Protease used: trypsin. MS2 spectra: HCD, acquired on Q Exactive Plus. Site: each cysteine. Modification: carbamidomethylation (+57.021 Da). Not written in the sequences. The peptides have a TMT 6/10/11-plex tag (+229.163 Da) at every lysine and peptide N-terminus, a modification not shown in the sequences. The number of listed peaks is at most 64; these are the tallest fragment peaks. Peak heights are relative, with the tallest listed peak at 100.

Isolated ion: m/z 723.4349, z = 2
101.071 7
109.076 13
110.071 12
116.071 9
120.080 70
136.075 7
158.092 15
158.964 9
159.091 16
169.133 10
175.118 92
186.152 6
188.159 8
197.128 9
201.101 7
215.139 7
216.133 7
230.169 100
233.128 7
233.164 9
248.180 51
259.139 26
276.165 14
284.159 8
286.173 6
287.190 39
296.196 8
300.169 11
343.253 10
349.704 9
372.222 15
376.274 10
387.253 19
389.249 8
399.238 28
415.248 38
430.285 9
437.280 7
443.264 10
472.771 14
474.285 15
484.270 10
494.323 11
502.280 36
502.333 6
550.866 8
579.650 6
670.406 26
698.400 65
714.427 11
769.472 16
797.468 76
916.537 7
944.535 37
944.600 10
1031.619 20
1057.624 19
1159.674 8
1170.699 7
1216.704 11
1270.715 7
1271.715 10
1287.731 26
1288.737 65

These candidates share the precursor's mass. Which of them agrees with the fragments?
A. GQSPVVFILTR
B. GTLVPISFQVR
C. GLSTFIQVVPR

Select A (GQSPVVFILTR).

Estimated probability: 99%
Annotated peaks:
175.118 → y(1)
276.165 → y(2)
389.249 → y(3)
502.333 → y(4)
1031.619 → y(9)
1159.674 → y(10)
287.190 → b(1)
415.248 → b(2)
502.280 → b(3)
698.400 → b(5)
797.468 → b(6)
944.535 → b(7)
1057.624 → b(8)
1170.699 → b(9)
158.092 → y(1)-17
259.139 → y(2)-17
372.222 → y(3)-17
484.270 → b(3)-18
387.253 → a(2)
474.285 → a(3)
670.406 → a(5)
769.472 → a(6)
916.537 → a(7)
714.427 → parent-18^2
169.133 → internal PV-28
197.128 → internal PV
215.139 → internal LT
284.159 → internal SPV
296.196 → internal PVV
443.264 → internal PVVF
101.071 → imm. Q
120.080 → imm. F
230.169 → whole tag